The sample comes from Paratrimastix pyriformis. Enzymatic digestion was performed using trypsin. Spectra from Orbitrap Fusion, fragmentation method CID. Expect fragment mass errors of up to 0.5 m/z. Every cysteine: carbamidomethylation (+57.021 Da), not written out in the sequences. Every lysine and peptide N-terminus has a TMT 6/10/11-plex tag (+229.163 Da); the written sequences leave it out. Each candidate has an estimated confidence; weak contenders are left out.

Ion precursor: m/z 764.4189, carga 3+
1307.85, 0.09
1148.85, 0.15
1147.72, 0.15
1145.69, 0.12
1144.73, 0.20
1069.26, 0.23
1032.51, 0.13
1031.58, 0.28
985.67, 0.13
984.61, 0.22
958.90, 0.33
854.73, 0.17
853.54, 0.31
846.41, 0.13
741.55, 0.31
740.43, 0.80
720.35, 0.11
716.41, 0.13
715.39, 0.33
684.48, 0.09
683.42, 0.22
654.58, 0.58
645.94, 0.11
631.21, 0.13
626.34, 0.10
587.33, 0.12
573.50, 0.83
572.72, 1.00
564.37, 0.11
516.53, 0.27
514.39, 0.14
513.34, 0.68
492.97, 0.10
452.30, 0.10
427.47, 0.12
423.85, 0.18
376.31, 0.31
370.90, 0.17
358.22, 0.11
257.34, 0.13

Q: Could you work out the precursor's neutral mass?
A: M = (m/z − 1.00728) × 3 = 2290.235 Da.

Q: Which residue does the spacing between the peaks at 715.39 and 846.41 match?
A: gap=131.02; residue=methionine (M); residue mass=131.04

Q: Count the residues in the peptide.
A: 17 residues long.

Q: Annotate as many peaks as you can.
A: b(9)²⁺ 572.72, y(5) 740.43, y(2) 513.34, b(10)²⁺ 654.58, b(16)²⁺ 958.90, b(5) 715.39, y(1) 376.31, y(5) 13C 741.55, y(6) 853.54, b(8) 1031.58, b(8)²⁺ 516.53, y(4) 683.42, y(7) 984.61, b(9) 1144.73, b(6)²⁺ 423.85, y(5)²⁺ 370.90, y(6) 13C 854.73, y(8) 1147.72, y(2) 13C 514.39, b(8) 13C 1032.51, y(2)²⁺ 257.34, y(7) 13C 985.67, b(5) 13C 716.41, b(6) 846.41, y(9)²⁺ 631.21, y(6)²⁺ 427.47, b(9) 13C 1145.69, b(4) 587.33, y(1)-H2O or b(5)²⁺ 358.22, b(11)²⁺ 720.35, y(7)²⁺ 492.97, y(3) 626.34, b(7)²⁺ 452.30, y(4) 13C 684.48

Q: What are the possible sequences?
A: AASQQMGQLYMLGGLHK
Match probability: 99%

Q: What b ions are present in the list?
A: b4, b5, b6, b7, b8, b9, b10, b11 and b16.